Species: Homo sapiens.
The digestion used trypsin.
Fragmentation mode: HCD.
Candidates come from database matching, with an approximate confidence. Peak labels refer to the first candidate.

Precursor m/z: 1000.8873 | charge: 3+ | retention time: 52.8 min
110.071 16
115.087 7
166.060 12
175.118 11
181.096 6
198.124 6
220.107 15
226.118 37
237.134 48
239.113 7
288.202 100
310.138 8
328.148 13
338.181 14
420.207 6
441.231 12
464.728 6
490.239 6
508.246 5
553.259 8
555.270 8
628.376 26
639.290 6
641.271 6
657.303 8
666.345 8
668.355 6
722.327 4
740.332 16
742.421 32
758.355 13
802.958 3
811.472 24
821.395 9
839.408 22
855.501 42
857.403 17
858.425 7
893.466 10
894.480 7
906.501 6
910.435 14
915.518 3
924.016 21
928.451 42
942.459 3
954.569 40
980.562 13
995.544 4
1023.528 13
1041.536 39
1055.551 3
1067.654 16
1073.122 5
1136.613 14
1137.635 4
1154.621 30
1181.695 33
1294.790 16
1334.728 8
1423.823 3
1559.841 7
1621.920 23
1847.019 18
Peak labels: 175.118 y(1) +R, 288.202 y(2) +L, 628.376 y(5) +PKD, 742.421 y(6) +N, 855.501 y(7) +I, 954.569 y(8) +V, 1067.654 y(9) +L, 1181.695 y(10) +N, 1294.790 y(11) +I, 1423.823 y(12) +E, 1621.920 y(14) +PT, 811.472 y(14)^2, 1847.019 y(16) +PQ, 924.016 y(16)^2, 980.562 y(17)^2 +L, 237.134 b(2) +VH, 338.181 b(3) +T, 657.303 b(6) +STM, 758.355 b(7) +T, 928.451 b(9) +VA, 464.728 b(9)^2, 1041.536 b(10) +I, 1154.621 b(11) +L, 802.958 y(14)-NH3^2, 508.246 b(5)-H2O, 639.290 b(6)-H2O, 740.332 b(7)-H2O, 839.408 b(8)-H2O, 420.207 b(8)-H2O^2, 910.435 b(9)-H2O, 1023.528 b(10)-H2O, 1136.613 b(11)-H2O, 198.124 int(PQ-CO), 226.118 int(PQ), 239.113 int(HT), 310.138 int(PTE-H2O), 328.148 int(PTE), 441.231 int(PTEI), 553.259 int(PQPTE), 666.345 int(PQPTEI), 668.355 int(PTEINL), 110.071 imm H
Top candidate: VHTSTMTVAILPQPTEINLVINPKDLR
Confidence: 99%
Modifications: none
Formula: C133H226N36O40S
Monoisotopic mass: 2999.6478 Da
Mass error: -2.6 ppm
Intensity explained: 84%
Bond coverage: 18 of 26
Species: Homo sapiens
Order not fixed by the main ion series: V1-H2, S4-M6, V8-A9, P12-Q13, P14-T15, P23-D25